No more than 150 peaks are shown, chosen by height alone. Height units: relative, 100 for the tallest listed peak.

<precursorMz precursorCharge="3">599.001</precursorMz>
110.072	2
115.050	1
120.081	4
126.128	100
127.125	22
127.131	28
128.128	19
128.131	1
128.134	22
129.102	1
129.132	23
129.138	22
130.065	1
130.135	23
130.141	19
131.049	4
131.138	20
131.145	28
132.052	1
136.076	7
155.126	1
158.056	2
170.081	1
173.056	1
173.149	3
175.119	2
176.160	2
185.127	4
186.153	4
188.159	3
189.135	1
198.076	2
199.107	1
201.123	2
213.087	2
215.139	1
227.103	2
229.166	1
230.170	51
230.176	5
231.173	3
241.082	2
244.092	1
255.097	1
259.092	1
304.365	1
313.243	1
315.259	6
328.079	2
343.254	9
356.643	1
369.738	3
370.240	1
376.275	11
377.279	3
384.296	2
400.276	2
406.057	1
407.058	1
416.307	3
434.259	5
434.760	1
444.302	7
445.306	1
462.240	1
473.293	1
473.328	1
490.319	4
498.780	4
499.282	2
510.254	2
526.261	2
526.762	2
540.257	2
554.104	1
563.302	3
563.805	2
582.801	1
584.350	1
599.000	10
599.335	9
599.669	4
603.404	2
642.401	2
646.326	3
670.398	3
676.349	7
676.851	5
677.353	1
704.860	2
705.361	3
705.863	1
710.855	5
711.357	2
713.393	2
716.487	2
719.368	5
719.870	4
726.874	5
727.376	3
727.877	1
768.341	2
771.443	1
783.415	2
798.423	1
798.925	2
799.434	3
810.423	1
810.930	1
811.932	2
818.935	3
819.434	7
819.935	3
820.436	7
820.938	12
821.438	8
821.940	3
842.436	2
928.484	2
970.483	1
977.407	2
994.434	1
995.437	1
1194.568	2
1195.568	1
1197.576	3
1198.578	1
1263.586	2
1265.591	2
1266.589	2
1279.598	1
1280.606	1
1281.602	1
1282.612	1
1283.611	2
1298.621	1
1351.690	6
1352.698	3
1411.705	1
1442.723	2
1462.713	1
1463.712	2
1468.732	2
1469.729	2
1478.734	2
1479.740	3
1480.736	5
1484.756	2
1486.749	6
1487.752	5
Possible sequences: {"[TMT6plex]-LTPEEEEILNK[TMT6plex] + a sodium ion in place of a proton (+21.982 Da) (site open)": "90%"}
Source protein: Small ribosomal subunit protein eS8 (RPS8, P62241) | Residues: 129-139 | Species: Homo sapiens
Fragment ions: {"126.128": "reporter", "127.125": "reporter", "127.131": "reporter", "128.128": "reporter", "128.131": "reporter", "128.134": "reporter", "129.132": "reporter", "129.138": "reporter", "130.135": "reporter", "130.141": "reporter", "131.138": "reporter", "131.145": "reporter", "230.170": "cleaved tag", "231.173": "cleaved tag M+1", "315.259": "a(1)", "343.254": "b(1)", "376.275": "y(1)", "377.279": "y(1) M+1", "416.307": "a(2)", "434.259": "y(5)^2+", "434.760": "y(5)^2+ M+1", "444.302": "b(2)", "445.306": "b(2) M+1", "473.293": "y(2)-NH3", "490.319": "y(2)", "498.780": "y(6)^2+", "499.282": "y(6)^2+ M+1", "563.302": "y(7)^2+", "563.805": "y(7)^2+ M+1", "599.000": "precursor^3+", "599.335": "precursor^3+ M+1", "599.669": "precursor^3+ M+2", "603.404": "y(3)", "642.401": "a(4)", "670.398": "b(4)", "676.349": "y(9)^2+", "676.851": "y(9)^2+ M+1", "677.353": "y(9)^2+ M+2", "716.487": "y(4)", "726.874": "y(10)^2+", "727.376": "y(10)^2+ M+1", "727.877": "y(10)^2+ M+2", "771.443": "a(5)", "799.434": "b(5)", "928.484": "b(6)", "1351.690": "y(9)", "1352.698": "y(9) M+1"}

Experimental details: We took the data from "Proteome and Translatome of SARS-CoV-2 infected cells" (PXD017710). The sample was sourced from Homo sapiens. Sample details: run type: fraction series; material: cells; fraction: 1. Protein digestion was performed with trypsin. Instrument: Q Exactive HF (fragmentation by HCD).